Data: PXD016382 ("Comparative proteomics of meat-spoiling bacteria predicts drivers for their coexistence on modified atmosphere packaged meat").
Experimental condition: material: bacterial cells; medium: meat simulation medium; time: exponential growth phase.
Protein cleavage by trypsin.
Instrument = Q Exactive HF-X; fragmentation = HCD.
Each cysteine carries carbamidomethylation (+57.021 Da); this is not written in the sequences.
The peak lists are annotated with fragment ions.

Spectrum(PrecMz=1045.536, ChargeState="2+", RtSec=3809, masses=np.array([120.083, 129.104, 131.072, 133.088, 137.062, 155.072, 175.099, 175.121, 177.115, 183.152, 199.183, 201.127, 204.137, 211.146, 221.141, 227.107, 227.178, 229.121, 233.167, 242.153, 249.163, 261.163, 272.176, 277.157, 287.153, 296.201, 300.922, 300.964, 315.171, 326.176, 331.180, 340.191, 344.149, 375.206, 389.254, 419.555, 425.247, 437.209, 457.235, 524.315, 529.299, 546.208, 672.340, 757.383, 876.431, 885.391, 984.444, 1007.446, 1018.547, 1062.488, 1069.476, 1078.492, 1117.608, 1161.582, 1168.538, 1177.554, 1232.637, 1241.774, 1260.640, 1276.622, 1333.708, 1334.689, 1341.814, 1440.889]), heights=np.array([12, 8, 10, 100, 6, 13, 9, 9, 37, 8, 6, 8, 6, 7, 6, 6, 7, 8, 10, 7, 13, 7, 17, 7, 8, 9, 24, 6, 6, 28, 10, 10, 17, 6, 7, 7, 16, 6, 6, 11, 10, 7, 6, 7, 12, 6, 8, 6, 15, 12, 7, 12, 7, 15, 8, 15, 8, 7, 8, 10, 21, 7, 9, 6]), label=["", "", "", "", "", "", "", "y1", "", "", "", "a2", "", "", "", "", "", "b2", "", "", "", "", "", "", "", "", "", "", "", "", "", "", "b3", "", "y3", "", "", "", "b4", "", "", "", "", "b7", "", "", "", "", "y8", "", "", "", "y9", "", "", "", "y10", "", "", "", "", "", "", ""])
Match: DIDLSNVTDVSDQWILTR (0.90)
Formula: C90H144N24O33 | Bonds covered: 9 of 17 | Species: Brochothrix thermosphacta | Residues the ladder does not order: D1-I2, S5-V7, S11-I15, L16-T17